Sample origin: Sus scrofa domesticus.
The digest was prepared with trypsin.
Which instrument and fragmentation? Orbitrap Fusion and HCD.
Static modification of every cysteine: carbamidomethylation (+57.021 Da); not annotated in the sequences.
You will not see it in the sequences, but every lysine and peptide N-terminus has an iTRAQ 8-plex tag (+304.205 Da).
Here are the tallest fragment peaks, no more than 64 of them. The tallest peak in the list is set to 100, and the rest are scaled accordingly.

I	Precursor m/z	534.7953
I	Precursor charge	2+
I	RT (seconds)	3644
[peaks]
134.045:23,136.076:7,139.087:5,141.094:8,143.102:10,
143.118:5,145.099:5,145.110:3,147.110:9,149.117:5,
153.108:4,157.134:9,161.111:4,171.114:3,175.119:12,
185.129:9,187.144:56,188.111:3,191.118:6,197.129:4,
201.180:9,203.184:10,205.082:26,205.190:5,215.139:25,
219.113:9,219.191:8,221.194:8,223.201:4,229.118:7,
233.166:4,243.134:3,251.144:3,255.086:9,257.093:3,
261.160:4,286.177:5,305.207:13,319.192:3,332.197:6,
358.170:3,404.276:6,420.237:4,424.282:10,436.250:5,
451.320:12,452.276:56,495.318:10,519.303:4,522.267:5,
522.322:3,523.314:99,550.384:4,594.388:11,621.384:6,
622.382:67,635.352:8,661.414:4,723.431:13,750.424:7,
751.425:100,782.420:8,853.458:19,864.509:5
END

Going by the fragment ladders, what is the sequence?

The 2+ precursor at m/z 534.7953 corresponds to a neutral mass of 1067.576 Da.

The b ladder begins at 1.007 (a proton) and is read from the N-terminus:
b1 452.276: +451.269 = F with the terminal +304.21
b2 523.314: +71.038 = A
b3 622.382: +99.068 = V
b4 751.425: +129.043 = E
b5 864.509: +113.084 = L/I
MH+ - H2O - last b ion: 186.06 = tentatively W, or A + D, or E + G, order unknown

From these steps alone: FAVEL{186.06}. I and L are not distinguished.

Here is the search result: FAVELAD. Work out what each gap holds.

186.06 = AD (calculated 186.064)
Calculated mass 1067.581 Da; observed 1067.576 Da.

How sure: very likely
Interpreted peaks:
134.045  y1
143.118  int(AV-CO)
157.134  int(LA-CO)
171.114  int(AV)
185.129  int(LA)
205.082  y2
215.139  int(EL-CO)
229.118  int(VE)
243.134  int(EL)
424.282  a1
452.276  b1
495.318  a2
523.314  b2
594.388  a3
622.382  b3
723.431  a4
751.425  b4
864.509  b5